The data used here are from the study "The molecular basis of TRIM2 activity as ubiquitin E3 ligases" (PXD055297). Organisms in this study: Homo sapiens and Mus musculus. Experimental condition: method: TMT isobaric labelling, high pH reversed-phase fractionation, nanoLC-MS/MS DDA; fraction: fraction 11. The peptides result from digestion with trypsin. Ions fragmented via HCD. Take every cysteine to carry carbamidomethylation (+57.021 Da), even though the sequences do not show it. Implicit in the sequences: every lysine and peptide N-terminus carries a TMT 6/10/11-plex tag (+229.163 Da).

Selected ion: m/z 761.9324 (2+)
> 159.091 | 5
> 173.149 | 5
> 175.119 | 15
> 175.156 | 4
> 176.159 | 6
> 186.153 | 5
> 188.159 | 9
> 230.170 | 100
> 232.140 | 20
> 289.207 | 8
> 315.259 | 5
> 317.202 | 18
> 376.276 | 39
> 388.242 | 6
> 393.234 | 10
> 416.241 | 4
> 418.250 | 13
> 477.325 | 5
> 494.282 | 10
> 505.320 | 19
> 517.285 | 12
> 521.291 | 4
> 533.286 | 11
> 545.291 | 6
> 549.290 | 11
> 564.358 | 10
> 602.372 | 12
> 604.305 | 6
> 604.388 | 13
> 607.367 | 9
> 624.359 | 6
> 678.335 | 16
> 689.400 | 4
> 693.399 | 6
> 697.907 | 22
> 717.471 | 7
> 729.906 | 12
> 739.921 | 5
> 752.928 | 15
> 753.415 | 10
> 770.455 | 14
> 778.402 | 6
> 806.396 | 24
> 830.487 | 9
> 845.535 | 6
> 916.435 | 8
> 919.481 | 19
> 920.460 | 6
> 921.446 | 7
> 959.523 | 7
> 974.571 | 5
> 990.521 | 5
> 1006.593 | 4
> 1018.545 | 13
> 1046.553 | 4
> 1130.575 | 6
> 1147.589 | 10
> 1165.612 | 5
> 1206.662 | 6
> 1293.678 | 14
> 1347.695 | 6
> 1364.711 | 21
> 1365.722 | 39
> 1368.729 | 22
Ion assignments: y1+ +K 376.276, y2+ +E 505.320, y3+ +V 604.388, y4+ +L 717.471, y5+ +Q 845.535, y6+ +E 974.571, y8+ +TM 1206.662, b1+ +S 317.202, b2+ +T 418.250, b3+ +M 549.290, b4+ +E 678.335, b5+ +Q 806.396, b6+ +L 919.481, b7+ +V 1018.545, b8+ +E 1147.589, a1+ 289.207, a3+ 521.291, a5+ 778.402, precursor-H2O++ 752.928, precursor-NH3++ 753.415, tag ion 230.170
Proposed peptides:
1. STMEQLVEK | 99%
Modified residues: only the fixed ones
Formula: C60[13C]8H117N13[15N]2O21S
Theoretical neutral mass: 1521.8478 Da
Cleavages seen: 8 of 8
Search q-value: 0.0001
Measured neutral mass: 1521.850 Da